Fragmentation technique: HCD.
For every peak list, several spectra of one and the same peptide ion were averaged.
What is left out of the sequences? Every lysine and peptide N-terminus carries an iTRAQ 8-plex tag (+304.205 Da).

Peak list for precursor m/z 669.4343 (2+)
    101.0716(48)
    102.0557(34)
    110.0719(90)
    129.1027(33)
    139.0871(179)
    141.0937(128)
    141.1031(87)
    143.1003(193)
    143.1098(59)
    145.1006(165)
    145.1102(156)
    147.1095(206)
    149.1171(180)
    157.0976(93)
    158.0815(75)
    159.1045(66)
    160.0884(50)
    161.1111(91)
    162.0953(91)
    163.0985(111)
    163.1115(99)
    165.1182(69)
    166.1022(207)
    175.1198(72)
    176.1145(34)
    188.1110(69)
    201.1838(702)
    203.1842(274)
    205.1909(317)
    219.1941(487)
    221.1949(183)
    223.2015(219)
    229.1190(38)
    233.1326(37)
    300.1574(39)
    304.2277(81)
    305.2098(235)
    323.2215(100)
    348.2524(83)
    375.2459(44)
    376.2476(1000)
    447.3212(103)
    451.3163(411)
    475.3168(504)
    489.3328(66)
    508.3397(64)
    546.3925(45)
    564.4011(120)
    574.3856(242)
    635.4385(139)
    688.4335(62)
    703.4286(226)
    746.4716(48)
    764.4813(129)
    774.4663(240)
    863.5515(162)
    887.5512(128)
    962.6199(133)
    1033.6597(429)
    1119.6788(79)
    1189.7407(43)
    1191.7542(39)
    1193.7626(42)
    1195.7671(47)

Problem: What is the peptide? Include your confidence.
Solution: AVVEALK (0.99)

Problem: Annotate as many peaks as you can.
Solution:
- 102.06: imm(E)
- 300.16: int(VEA)
- 305.21: whole tag
- 348.25: a_1
- 376.25: b_1
- 447.32: a_2
- 451.32: y_1
- 475.32: b_2
- 546.39: a_3
- 564.40: y_2
- 574.39: b_3
- 635.44: y_3
- 703.43: b_4
- 746.47: y_4-H2O
- 764.48: y_4
- 774.47: b_5
- 863.55: y_5
- 887.55: b_6
- 962.62: y_6